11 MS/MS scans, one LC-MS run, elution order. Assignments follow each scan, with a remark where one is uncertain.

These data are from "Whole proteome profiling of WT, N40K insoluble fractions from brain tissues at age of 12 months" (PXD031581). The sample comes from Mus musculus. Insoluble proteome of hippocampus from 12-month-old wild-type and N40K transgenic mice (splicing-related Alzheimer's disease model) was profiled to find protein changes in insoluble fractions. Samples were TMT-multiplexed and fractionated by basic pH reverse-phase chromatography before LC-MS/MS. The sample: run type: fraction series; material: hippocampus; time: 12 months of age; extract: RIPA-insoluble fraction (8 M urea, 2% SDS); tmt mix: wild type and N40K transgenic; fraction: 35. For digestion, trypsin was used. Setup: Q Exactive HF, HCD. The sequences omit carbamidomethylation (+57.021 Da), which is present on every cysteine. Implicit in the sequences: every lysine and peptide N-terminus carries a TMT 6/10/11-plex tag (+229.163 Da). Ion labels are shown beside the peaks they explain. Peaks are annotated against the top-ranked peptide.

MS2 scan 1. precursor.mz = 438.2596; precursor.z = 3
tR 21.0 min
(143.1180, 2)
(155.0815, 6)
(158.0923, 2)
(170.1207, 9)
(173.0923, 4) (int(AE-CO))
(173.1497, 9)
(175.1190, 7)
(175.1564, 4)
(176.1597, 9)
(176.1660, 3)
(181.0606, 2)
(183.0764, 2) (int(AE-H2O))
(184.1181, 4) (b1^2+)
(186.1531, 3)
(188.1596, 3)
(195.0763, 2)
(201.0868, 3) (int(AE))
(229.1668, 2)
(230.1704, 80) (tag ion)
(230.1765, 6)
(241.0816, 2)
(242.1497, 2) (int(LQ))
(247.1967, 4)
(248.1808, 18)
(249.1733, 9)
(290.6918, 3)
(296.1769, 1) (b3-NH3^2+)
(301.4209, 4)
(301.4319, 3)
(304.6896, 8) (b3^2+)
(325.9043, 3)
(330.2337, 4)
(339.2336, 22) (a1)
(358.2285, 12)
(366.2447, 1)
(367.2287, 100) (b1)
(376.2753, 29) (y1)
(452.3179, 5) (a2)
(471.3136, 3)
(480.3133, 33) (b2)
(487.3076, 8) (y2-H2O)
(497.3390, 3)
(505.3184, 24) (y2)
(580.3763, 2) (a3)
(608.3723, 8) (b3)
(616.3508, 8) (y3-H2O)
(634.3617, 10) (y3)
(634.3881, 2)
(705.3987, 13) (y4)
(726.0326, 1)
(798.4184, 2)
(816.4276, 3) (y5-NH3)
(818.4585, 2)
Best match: HLQAEEK - confident, 99%
Formula: C52[13C]8H99N13[15N]2O17
Calculated mass: 1311.7552 Da
Observed mass: 1311.757 Da
Residues whose order the peaks leave open: none

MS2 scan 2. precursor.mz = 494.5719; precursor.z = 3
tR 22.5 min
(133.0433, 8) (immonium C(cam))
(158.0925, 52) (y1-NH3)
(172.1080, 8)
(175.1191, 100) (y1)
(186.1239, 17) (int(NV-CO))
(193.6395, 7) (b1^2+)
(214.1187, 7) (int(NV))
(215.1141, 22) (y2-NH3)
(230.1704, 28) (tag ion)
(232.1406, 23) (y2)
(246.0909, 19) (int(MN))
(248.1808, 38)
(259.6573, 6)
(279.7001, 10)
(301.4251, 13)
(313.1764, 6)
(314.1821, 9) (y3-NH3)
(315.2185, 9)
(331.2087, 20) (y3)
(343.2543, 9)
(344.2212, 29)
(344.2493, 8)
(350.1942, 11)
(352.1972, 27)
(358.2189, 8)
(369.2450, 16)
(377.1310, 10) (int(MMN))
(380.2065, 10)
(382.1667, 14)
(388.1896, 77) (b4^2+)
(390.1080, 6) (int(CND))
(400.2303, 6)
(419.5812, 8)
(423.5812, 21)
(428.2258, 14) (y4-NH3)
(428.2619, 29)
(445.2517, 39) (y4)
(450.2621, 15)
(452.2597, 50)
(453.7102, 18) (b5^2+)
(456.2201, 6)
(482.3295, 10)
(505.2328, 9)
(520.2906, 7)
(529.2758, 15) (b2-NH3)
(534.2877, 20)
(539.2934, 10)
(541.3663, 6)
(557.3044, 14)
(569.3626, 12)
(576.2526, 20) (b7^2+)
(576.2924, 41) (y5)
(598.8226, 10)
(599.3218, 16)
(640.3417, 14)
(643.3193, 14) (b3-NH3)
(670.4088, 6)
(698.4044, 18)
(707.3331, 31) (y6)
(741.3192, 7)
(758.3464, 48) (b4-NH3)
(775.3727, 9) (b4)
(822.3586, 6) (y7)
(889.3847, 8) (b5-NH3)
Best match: RCNDMMNVGR - confident, 99%
Formula: C54[13C]4H101N20[15N]O18S3
Calculated mass: 1480.6900 Da
Observed mass: 1480.694 Da
Residues whose order the peaks leave open: C2-N3

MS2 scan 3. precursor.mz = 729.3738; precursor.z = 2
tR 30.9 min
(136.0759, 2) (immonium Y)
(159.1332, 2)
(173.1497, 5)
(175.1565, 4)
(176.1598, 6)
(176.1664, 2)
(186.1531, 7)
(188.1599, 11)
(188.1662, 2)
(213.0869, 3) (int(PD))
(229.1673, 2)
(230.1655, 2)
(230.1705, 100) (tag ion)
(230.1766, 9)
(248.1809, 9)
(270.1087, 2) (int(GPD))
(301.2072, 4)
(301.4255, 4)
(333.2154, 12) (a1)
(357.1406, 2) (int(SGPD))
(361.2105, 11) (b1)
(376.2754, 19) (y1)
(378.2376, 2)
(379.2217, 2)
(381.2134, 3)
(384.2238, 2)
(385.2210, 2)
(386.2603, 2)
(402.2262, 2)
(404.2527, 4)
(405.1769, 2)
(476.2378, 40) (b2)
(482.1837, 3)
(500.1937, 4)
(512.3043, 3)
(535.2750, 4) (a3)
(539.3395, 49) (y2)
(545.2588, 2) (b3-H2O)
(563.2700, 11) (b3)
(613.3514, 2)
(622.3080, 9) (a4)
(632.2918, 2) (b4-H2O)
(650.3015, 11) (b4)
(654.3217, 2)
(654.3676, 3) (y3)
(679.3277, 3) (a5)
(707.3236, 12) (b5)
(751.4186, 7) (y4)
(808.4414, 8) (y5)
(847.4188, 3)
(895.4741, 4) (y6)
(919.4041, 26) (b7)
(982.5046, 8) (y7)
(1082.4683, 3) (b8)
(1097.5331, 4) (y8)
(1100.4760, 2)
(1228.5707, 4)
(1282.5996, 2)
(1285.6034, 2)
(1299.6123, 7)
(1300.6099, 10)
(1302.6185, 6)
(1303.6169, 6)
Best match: MDSSGPDYK - confident, 99%
Formula: C57[13C]8H102N12[15N]2O21S
Calculated mass: 1456.7274 Da
Observed mass: 1456.733 Da
Residues whose order the peaks leave open: none

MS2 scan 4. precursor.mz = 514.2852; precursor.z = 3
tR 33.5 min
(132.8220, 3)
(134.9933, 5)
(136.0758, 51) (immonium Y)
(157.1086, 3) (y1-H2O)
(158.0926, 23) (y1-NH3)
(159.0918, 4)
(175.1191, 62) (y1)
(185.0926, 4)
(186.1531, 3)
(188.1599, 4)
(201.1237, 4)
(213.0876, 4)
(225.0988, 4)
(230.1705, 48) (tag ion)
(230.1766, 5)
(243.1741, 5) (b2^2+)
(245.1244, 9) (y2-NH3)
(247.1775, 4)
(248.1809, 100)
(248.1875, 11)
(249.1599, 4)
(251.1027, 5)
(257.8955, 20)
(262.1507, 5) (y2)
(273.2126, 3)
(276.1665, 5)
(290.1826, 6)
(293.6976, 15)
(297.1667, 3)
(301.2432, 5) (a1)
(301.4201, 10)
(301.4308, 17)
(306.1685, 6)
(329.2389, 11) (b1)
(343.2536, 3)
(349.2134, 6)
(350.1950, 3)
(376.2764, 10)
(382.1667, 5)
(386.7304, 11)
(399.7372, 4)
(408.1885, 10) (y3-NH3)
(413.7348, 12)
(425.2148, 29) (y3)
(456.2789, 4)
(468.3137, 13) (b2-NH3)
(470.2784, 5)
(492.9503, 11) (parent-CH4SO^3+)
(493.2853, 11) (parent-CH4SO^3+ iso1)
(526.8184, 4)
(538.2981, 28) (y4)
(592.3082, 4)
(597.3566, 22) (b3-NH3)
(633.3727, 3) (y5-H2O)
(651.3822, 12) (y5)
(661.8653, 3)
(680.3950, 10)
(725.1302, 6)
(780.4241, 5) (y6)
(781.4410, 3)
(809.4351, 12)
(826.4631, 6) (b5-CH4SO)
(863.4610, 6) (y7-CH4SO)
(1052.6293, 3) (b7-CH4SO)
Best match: VREM[Oxidation]ELIYSR - confident, 99%
Formula: C64[13C]4H114N17[15N]O20S
Calculated mass: 1539.8282 Da
Observed mass: 1539.834 Da
Residues whose order the peaks leave open: E3-M4

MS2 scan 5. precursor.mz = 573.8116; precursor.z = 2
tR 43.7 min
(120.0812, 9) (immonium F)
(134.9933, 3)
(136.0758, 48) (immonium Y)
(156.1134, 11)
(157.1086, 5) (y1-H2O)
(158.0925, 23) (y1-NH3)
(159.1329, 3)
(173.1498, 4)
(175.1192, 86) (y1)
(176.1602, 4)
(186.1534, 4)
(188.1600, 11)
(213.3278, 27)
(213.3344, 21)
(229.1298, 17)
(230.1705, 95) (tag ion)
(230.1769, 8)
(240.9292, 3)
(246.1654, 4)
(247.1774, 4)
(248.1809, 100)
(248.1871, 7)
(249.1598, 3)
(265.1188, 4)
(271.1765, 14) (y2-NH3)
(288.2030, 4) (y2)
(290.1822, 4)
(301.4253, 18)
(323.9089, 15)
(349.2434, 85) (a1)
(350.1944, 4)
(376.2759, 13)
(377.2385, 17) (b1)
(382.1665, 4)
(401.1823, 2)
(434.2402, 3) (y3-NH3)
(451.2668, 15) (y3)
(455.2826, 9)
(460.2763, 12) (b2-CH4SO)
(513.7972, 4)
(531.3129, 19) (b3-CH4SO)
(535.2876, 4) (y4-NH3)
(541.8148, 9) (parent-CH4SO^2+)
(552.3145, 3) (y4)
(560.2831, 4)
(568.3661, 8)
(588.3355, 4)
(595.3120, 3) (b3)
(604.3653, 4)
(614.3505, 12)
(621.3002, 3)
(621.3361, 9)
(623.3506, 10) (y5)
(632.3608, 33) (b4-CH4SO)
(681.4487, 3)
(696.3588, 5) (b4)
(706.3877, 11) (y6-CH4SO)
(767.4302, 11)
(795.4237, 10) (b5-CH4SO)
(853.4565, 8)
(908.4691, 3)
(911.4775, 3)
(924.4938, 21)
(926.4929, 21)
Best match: FM[Oxidation]ATYLR - confident, 99%
Formula: C50[13C]4H84N11[15N]O13S
Calculated mass: 1145.6106 Da
Observed mass: 1145.609 Da
Residues whose order the peaks leave open: none

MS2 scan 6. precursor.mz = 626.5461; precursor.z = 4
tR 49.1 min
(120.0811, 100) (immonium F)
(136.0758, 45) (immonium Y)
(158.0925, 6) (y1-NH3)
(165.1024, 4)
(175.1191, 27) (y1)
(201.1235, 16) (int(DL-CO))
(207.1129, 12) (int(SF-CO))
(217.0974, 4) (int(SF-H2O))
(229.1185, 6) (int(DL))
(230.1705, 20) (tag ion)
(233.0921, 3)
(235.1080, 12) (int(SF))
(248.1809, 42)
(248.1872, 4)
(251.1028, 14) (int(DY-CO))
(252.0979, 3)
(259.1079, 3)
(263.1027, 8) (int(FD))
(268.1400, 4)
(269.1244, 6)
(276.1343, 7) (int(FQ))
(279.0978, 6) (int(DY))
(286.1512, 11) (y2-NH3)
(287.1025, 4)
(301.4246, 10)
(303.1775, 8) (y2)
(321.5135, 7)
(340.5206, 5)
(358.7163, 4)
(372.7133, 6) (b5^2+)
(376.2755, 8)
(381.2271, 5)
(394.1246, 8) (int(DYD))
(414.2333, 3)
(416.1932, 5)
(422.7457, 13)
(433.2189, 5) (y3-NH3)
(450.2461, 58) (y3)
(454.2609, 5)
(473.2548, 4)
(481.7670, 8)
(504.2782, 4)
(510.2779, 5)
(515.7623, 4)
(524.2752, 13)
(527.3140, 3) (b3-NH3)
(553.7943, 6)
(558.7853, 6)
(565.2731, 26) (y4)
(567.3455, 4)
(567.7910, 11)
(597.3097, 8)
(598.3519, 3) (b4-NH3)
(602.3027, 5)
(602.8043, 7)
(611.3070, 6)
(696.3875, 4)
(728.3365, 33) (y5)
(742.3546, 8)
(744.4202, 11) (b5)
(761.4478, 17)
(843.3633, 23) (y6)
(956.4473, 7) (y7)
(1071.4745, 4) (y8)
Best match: RSAAEM[Oxidation]YGSSFDLDYDFQR - probable, 90%
Formula: C106[13C]4H160N27[15N]O37S
Calculated mass: 2502.1324 Da
Observed mass: 2502.155 Da
Residues whose order the peaks leave open: R1-E5, M6-F11

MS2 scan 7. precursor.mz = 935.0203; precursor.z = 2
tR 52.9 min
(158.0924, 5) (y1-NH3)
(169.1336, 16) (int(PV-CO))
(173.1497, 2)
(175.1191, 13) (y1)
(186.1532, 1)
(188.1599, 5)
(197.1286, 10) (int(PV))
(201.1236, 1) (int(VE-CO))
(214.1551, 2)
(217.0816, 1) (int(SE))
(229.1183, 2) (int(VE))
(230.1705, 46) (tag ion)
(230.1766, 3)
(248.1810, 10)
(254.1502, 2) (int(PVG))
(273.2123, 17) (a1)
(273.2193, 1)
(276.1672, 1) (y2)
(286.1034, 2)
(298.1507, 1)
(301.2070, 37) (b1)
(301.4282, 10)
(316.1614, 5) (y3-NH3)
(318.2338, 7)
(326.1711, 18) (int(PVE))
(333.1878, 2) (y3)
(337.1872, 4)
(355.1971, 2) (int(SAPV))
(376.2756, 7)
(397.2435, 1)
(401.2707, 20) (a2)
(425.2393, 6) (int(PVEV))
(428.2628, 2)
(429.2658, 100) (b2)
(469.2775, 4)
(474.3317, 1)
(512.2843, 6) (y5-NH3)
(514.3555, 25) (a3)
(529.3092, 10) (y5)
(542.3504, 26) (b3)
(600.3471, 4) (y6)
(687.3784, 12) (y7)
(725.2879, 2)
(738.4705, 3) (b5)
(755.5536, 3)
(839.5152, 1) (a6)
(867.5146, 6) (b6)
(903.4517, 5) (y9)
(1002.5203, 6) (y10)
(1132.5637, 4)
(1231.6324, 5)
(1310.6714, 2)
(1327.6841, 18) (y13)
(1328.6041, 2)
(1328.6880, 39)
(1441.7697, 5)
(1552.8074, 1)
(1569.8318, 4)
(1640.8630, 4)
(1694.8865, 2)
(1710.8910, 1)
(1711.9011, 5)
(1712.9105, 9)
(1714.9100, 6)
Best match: AQIPVEVSESAPVGTR - confident, 99%
Formula: C78[13C]4H138N21[15N]O27
Calculated mass: 1868.0206 Da
Observed mass: 1868.026 Da
Residues whose order the peaks leave open: P4-V5, S8-E9, P12-V13

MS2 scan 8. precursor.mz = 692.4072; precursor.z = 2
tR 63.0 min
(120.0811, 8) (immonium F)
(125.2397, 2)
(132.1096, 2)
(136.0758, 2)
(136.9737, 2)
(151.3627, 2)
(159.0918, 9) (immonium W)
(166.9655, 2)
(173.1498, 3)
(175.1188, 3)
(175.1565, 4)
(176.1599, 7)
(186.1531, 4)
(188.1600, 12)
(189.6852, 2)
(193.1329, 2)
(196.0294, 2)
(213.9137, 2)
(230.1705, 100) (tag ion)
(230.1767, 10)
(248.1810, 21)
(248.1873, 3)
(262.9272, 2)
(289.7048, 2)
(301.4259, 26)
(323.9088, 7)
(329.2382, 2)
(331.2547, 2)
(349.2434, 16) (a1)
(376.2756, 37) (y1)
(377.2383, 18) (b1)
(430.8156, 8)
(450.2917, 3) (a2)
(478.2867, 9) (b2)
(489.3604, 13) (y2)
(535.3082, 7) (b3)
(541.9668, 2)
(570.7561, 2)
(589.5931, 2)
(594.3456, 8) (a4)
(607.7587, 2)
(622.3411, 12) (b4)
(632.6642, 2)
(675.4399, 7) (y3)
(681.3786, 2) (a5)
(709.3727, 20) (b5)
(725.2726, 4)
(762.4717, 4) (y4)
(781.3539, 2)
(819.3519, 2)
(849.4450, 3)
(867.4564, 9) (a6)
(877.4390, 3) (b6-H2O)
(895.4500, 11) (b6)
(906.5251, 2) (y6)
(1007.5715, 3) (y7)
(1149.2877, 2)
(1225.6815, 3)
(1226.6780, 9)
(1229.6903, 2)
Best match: FTGSSWIK - confident, 99%
Formula: C60[13C]8H104N12[15N]2O16
Calculated mass: 1382.7964 Da
Observed mass: 1382.800 Da
Residues whose order the peaks leave open: none

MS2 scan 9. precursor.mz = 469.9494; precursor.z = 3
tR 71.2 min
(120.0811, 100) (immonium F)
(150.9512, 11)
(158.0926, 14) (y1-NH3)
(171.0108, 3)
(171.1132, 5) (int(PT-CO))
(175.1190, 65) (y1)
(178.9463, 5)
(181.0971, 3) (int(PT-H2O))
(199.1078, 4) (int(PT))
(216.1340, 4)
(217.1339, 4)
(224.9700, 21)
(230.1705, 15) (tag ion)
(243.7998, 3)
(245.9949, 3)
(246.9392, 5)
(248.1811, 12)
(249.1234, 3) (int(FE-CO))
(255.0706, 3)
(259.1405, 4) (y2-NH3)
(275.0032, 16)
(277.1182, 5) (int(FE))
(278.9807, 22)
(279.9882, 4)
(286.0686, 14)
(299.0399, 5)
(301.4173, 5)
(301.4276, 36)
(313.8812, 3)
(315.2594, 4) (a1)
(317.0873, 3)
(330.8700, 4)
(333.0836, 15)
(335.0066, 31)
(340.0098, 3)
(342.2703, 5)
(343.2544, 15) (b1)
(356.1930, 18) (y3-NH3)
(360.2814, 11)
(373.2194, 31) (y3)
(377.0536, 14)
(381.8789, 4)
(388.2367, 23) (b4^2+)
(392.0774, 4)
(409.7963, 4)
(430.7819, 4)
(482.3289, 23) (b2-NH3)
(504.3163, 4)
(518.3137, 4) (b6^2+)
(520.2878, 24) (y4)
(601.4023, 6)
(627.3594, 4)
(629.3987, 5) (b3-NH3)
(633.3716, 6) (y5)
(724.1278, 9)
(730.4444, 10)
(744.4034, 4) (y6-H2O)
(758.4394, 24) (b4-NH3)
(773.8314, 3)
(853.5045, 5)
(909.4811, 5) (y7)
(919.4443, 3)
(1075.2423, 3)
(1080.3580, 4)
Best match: IRFEIFPTR - confident, 99%
Formula: C64[13C]4H107N16[15N]O15
Calculated mass: 1406.8237 Da
Observed mass: 1406.826 Da
Residues whose order the peaks leave open: F3-E4, P7-T8

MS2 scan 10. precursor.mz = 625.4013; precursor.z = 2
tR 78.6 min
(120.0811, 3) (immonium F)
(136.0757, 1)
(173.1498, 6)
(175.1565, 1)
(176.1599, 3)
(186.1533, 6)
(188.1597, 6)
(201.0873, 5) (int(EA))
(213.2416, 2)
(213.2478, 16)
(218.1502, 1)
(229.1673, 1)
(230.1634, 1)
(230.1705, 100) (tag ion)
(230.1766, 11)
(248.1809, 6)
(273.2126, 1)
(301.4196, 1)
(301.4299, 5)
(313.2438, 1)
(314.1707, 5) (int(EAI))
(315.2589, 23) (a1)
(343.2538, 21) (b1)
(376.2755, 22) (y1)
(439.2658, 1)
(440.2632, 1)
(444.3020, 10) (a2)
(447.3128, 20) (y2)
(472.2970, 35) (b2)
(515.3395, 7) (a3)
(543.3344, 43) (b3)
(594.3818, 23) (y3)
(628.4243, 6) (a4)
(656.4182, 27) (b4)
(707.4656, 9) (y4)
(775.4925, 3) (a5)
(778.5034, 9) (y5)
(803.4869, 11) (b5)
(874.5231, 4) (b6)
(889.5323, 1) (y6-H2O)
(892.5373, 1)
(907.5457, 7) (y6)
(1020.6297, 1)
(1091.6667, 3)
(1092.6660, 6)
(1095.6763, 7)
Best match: IEAIFAK - likely, 75% or LEALFAK - unlikely, 25%
Observed mass: 1248.788 Da

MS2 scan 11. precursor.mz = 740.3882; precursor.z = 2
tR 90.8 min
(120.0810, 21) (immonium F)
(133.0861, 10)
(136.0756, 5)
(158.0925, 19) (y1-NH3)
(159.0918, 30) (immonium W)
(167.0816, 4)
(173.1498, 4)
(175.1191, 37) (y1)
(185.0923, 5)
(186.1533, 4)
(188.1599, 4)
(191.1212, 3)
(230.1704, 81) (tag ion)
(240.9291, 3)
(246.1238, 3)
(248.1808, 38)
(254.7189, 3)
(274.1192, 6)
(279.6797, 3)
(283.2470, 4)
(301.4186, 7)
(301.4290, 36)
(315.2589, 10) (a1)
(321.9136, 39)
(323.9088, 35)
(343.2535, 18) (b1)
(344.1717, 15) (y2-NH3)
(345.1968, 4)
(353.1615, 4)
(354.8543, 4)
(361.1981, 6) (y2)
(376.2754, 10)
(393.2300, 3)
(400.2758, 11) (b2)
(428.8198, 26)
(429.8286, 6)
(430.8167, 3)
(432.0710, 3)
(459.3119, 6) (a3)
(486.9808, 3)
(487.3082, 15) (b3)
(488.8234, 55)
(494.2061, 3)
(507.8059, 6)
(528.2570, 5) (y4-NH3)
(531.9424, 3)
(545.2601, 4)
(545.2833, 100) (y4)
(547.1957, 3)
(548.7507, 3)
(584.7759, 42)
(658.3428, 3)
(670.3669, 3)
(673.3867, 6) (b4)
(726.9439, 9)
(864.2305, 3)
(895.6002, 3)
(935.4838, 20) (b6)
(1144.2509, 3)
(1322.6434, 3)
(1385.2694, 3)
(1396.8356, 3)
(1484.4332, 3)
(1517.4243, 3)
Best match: LGSWFDPSWR - probable, 90%
Formula: C68[13C]4H99N16[15N]O17
Calculated mass: 1478.7509 Da
Observed mass: 1478.762 Da
Residues whose order the peaks leave open: F5-D6, P7-S8